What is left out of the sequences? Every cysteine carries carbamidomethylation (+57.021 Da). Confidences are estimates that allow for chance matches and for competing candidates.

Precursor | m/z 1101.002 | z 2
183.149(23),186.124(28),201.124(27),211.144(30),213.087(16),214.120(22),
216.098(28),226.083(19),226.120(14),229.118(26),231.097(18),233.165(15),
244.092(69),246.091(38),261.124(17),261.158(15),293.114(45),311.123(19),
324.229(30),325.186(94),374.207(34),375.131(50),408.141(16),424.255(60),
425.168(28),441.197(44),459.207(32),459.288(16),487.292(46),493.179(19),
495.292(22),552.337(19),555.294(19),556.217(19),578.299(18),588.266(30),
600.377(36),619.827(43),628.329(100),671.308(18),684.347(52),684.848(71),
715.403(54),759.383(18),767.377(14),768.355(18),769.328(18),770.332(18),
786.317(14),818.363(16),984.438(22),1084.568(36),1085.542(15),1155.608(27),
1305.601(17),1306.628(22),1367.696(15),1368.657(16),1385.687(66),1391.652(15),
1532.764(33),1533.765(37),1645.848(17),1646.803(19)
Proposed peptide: DIETFYNTSIEEMPLNVAD, probability 0.80; else none of these, probability 0.20
Observed mass: 2199.989 Da
Ions assigned:
183.149(23) = none,186.124(28) = none,201.124(27) = a2,211.144(30) = none,213.087(16) = none,214.120(22) = none,
216.098(28) = none,226.083(19) = none,226.120(14) = none,229.118(26) = b2,231.097(18) = none,233.165(15) = none,
244.092(69) = none,246.091(38) = none,261.124(17) = none,261.158(15) = none,293.114(45) = none,311.123(19) = none,
324.229(30) = none,325.186(94) = none,374.207(34) = none,375.131(50) = none,408.141(16) = none,424.255(60) = none,
425.168(28) = none,441.197(44) = b4-H2O,459.207(32) = b4,459.288(16) = none,487.292(46) = none,493.179(19) = none,
495.292(22) = none,552.337(19) = none,555.294(19) = none,556.217(19) = none,578.299(18) = none,588.266(30) = b5-H2O,
600.377(36) = none,619.827(43) = none,628.329(100) = y6,671.308(18) = none,684.347(52) = none,684.848(71) = none,
715.403(54) = none,759.383(18) = y7,767.377(14) = none,768.355(18) = none,769.328(18) = b6,770.332(18) = none,
786.317(14) = none,818.363(16) = none,984.438(22) = b8,1084.568(36) = none,1085.542(15) = none,1155.608(27) = none,
1305.601(17) = none,1306.628(22) = none,1367.696(15) = none,1368.657(16) = none,1385.687(66) = none,1391.652(15) = none,
1532.764(33) = none,1533.765(37) = none,1645.848(17) = none,1646.803(19) = none

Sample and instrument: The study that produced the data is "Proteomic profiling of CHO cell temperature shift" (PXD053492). Sample: Cricetulus griseus. Sample conditions: strain: CHO-K1 (monoclonal antibody producing); material: cells; medium: SFM-II; treatment: 37 °C (no shift). The digesting enzyme was trypsin. These are HCD spectra acquired on Orbitrap Eclipse.